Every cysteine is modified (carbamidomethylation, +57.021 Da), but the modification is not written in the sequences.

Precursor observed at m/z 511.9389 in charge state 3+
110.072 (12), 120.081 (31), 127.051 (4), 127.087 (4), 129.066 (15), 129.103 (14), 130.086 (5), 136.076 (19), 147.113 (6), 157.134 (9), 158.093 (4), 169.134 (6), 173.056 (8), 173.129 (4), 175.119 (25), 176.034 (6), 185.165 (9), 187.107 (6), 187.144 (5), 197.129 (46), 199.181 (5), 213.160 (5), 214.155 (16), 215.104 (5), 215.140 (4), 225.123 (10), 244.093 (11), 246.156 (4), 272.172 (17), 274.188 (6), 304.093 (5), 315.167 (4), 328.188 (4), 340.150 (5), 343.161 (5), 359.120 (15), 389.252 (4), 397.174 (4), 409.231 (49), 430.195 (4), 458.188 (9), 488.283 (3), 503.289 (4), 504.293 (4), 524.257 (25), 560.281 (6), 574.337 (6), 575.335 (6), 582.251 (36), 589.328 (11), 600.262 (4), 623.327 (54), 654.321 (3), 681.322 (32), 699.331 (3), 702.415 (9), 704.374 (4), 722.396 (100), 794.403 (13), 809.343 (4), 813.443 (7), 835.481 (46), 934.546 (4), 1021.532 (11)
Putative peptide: QIDGADVIVVDHPR
Probability: 99%
Mods: none | Formula: C66H108N20O22 | Monoisotopic mass: 1532.7947 Da | Error: +0.1 ppm | Cleavages seen: 8 of 13 | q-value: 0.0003
Fragment assignments:
- 175.119: y1
- 272.172: y2
- 409.231: y3
- 524.257: y4
- 623.327: y5
- 722.396: y6
- 835.481: y7
- 934.546: y8
- 600.262: b6
- 699.331: b7
- 158.093: y1-NH3
- 225.123: b2-NH3
- 340.150: b3-NH3
- 397.174: b4-NH3
- 582.251: b6-H2O
- 681.322: b7-H2O
- 794.403: b8-H2O
- 214.155: a2
- 129.066: internal GA
- 173.056: internal DG
- 185.165: internal VI-CO
- 187.107: internal DV-CO
- 213.160: internal VI
- 215.104: internal DV
- 244.093: internal DGA
- 328.188: internal DVI
- 343.161: internal GADV
- 359.120: internal DGAD
- 110.072: Imm-H

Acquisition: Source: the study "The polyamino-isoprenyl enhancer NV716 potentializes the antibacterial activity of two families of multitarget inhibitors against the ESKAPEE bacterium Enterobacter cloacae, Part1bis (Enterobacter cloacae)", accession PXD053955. The sample derives from Enterobacter cloacae. Sample conditions: strain: ATCC 23355; material: cell lysate; extract: streptavidin enrichment of click-labelled proteins. Digest: trypsin. The instrument used was Q Exactive Plus. Fragments with a clear isotope pattern were recalculated as singly charged ions.